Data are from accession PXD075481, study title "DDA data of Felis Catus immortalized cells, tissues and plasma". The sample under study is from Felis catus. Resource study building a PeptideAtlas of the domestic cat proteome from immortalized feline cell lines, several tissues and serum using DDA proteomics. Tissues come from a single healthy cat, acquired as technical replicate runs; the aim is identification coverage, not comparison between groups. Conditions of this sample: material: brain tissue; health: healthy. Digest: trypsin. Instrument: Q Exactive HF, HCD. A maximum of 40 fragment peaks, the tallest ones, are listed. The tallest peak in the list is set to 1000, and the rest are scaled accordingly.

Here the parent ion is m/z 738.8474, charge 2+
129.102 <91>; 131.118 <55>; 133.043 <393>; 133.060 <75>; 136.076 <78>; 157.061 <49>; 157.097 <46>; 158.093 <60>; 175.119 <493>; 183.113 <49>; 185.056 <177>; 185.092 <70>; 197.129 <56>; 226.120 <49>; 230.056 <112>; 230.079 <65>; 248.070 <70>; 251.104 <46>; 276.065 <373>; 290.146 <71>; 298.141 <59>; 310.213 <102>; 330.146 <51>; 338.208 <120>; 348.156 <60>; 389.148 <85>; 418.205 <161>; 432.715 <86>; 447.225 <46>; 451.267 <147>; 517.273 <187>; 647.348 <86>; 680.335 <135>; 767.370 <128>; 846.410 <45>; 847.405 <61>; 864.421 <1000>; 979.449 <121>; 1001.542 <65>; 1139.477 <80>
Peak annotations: 133.043 [immonium C(cam)] | 136.076 [immonium Y] | 157.097 [int. PS-28] | 158.093 [y1-17] | 175.119 [y1] | 185.092 [int. PS] | 197.129 [a2] | 248.070 [int. C[Carbamidomethyl]D-28] | 251.104 [int. SY] | 276.065 [int. C[Carbamidomethyl]D] | 290.146 [y2] | 310.213 [a3] | 330.146 [int. PSY-18] | 338.208 [b3] | 348.156 [int. PSY] | 389.148 [int. IC[Carbamidomethyl]D] | 418.205 [y3] | 432.715 [y7^2] | 447.225 [int. PSYV] | 517.273 [y4] | 680.335 [y5] | 767.370 [y6] | 846.410 [y7-18] | 864.421 [y7] | 979.449 [y8] | 1139.477 [y9]
Putative peptide: [Gln->pyro-Glu]-QLIC[Carbamidomethyl]DPSYVQDR
Probability: 0.99
Modifications: cyclisation to pyroglutamate on the N-terminus and carbamidomethylation on C4 | Molecular formula: C63H97N17O22S | Error: +5.9 ppm | Cleavages seen: 9 of 11 | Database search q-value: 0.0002 | Protein match: Rab GDP dissociation inhibitor (GDI2, A0ABI7Y7N5) | Position in protein: 279-290 | Measured neutral mass: 1475.680 Da | Residues whose order the peaks leave open: Q1-I3